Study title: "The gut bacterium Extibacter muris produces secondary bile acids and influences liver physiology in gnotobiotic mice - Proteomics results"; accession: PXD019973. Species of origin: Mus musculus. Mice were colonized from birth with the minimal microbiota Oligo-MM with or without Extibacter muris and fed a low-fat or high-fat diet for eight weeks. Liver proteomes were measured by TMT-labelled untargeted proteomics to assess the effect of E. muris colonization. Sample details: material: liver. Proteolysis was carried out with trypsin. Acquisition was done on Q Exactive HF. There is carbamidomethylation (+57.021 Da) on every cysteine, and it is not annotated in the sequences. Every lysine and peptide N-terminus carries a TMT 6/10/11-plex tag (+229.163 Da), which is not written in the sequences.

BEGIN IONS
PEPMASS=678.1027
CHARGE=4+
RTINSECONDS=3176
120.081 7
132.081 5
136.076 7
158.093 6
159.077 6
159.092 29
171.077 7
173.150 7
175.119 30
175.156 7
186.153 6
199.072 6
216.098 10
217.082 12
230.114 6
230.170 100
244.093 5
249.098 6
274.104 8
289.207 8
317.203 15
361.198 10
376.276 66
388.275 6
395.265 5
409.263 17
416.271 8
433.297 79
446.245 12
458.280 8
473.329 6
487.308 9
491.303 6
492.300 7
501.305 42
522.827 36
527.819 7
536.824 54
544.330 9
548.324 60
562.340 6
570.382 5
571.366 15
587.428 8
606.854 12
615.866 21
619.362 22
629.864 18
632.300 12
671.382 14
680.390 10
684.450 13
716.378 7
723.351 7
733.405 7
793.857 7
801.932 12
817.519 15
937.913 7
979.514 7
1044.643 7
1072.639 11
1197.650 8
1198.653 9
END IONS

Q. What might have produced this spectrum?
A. KTEPSAWTQDTGDTNAN[+0.9840]GK - 99%

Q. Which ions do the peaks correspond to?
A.
int(SA)	159.077
immonium W	159.092
int(DT-H2O)	199.072
int(TN)	216.098
int(DT)	217.082
int(TQ)	230.114
whole tag	230.170
int(QD)	244.093
int(DTG)	274.104
y1	376.276
b3^2	409.263
y2-NH3	416.271
y2	433.297
b5-H2O^2	492.300
b5^2	501.305
b6-H2O^2	527.819
b6^2	536.824
y3	548.324
b1	587.428
y4	619.362
b7^2	629.864
b8-H2O^2	671.382
b8^2	680.390
y5-NH3	716.378
y5	733.405
b10^2	801.932
b3	817.519
a6	1044.643
b6	1072.639

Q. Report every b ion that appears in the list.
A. b1, b3, b5, b6, b7, b8 and b10.

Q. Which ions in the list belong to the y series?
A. y1, y2, y3, y4 and y5.

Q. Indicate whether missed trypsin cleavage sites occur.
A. Missed cleavages: 1; C-terminal to K1.